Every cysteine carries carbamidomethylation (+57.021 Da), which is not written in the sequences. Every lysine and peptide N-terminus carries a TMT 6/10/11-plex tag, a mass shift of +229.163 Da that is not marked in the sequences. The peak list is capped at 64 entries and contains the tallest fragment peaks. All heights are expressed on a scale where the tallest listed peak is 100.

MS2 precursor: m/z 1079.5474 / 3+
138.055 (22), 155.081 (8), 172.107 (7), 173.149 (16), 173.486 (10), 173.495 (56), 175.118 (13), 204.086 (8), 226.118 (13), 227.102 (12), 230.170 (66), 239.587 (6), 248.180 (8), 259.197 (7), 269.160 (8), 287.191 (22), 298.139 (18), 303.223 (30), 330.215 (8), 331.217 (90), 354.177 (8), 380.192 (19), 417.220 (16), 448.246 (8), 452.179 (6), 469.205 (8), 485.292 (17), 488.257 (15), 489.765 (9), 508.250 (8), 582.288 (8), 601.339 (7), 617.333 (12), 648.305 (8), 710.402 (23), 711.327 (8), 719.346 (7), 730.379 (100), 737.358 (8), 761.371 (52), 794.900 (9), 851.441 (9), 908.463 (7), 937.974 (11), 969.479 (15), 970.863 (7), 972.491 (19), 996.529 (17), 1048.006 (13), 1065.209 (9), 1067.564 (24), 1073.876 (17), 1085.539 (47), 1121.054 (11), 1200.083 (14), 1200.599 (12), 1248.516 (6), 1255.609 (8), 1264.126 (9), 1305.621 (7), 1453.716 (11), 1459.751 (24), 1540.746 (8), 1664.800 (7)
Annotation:
int(PG)	155.081
y1	175.118
int(PQ)	226.118
int(PE)	227.102
tag ion	230.170
int(APE)	298.139
a1	303.223
b1	331.217
int(PQQ)	354.177
int(PGPQ)	380.192
y5	417.220
int(PEAGN)	469.205
b3	485.292
y6	488.257
int(PGPQQ)	508.250
int(PEAGNL)	582.288
y7	601.339
y10(2+)	617.333
b5	710.402
y12(2+)	730.379
y8	761.371
y13(2+)	794.900
y14(2+)	851.441
y15(2+)	908.463
y27(3+)	969.479
y17(2+)	972.491
b8	996.529
b9	1067.564
parent-NH3(3+)	1073.876
y19(2+)	1085.539
y20(2+)	1121.054
y22(2+)	1200.083
y23-NH3(2+)	1255.609
y23(2+)	1264.126
y27(2+)	1453.716
y12	1459.751
Putative peptide: TPGPQQGTAPEAGNLEPEKDCIAGGAGR (prob. 99%)
Formula: C130[13C]8H224N38[15N]2O47S
Precursor mass error: -2.9 ppm
Cleavages seen: 17 of 27
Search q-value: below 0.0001
Observed mass: 3235.620 Da
Residues whose order the peaks leave open: P2-G3, P4-Q5, G7-T8, P10-E11, A12-G13, P17-E18, K19-D20, G24-G27

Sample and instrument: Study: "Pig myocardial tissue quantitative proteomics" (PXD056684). Organism of origin: Sus scrofa domesticus. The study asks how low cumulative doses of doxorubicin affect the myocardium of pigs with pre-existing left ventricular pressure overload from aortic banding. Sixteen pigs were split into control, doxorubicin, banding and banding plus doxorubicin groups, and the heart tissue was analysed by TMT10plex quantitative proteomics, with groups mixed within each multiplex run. Experimental condition: strain: Large White; material: myocardial tissue. Proteins were proteolysed with trypsin. These are HCD spectra acquired on Orbitrap Fusion.